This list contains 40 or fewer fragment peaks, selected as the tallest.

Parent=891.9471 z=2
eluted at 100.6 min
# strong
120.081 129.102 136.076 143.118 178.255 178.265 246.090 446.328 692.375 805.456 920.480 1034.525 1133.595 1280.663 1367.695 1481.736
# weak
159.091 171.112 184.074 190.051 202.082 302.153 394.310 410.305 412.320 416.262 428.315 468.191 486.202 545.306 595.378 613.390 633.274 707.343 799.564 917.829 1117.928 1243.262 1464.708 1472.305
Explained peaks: 416.262 is y4, 545.306 is y5, 692.375 is y6, 805.456 is y7, 920.480 is y8, 1034.525 is y9, 1133.595 is y10, 1280.663 is y11, 1367.695 is y12, 1481.736 is y13, 171.112 is b2, 302.153 is b3, 1464.708 is y13-NH3, 486.202 is b5-NH3, 633.274 is b6-NH3, 143.118 is a2, 184.074 is internal-NS-H2O, 202.082 is internal-NS, 246.090 is internal-MN, 120.081 is immonium F
Peptide matches:
#1 GIMNSFVNDIFERIAG | 99%
Theoretical neutral mass: 1781.8771 Da; Precursor mass error: +1.5 ppm; Share of listed intensity explained: 56%; Bond coverage: 11 of 15; Neutral mass: 1781.880 Da; Order taken from the database: G1-I2, R13-G16

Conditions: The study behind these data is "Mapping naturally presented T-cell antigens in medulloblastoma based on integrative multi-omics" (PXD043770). The origin of the sample is Homo sapiens. Conditions of this sample: material: brain tumor tissue; clinical group: medulloblastoma; extract: HLA class II immunoprecipitation (Tü39 and L243). Keep in mind that nobody digested this sample with a protease before measuring it. How were the spectra acquired? On Orbitrap Fusion Lumos, using HCD.